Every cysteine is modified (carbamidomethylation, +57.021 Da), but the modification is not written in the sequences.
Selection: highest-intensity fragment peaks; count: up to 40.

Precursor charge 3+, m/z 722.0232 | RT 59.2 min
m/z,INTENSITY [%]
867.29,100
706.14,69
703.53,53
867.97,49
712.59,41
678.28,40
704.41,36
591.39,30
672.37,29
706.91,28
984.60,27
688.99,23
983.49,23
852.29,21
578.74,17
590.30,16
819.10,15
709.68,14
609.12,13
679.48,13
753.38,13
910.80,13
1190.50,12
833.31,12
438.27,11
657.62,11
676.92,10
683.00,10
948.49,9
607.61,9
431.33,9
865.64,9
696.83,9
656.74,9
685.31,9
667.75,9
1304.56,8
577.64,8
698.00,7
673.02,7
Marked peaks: 438.27 is y3 +QER[Label:13C(6)], 852.29 is y7, 983.49 is y8 +M, 609.12 is y10 2+ +PH, 706.14 is y12 2+ +PP, 819.10 is y15 2+ +GPA, 867.29 is y16 2+ +P, 578.74 is y16 3+, 910.80 is y17 2+ +S, 984.60 is y18 2+ +F, 431.33 is b4, 753.38 is b8, 591.39 is b12 2+, 685.31 is b14 2+ +MG, 656.74 is b13 2+ or y18 3+
Candidate sequences: {"VPFSPGPAPPPHMGELDQER[Label:13C(6)]": "confident, 99%"}
Mods: a heavy SILAC label on R20
Chemical formula: C90[13C]6H144N26O29S
Error: -1.7 ppm
Intensity explained: 44%
Cleavages seen: 10 of 19
Species: Mus musculus
Order not shown by the fragments: V1-P2, G6-A8, P11-H12, E15-D17, Q18-R20

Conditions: The sample material stems from Mus musculus. Experimental condition: strain: TtT/GF; material: cultured cells; silac mix: vehicle (light) and TGFβ (heavy); fraction: fraction 6. Cleavage enzyme: trypsin. Instrument used: LTQ Orbitrap. Low-resolution MS/MS; allow 0.5 m/z on fragment masses.